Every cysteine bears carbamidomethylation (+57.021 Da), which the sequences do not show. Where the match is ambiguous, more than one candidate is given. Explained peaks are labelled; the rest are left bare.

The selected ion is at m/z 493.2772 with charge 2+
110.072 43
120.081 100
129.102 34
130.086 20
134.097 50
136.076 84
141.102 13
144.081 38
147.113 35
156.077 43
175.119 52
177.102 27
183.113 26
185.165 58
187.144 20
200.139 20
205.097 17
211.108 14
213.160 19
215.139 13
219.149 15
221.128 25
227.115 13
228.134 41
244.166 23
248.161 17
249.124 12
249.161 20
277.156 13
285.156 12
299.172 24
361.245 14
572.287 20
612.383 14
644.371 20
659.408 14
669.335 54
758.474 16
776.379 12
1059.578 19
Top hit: no reliable match
Precursor neutral mass: 984.540 Da

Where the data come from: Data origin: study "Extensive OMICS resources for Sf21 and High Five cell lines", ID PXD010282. Species in the dataset: Spodoptera frugiperda and Trichoplusia ni. Experimental condition: strain: Sf21; material: cells; extract: tryptic peptides, high pH reversed-phase prefractionated; method: MaxQuant Andromeda peak list, HCD FTMS. The digest was prepared with trypsin. Fragment peaks have been charge-reduced to 1+ wherever their charge could be determined.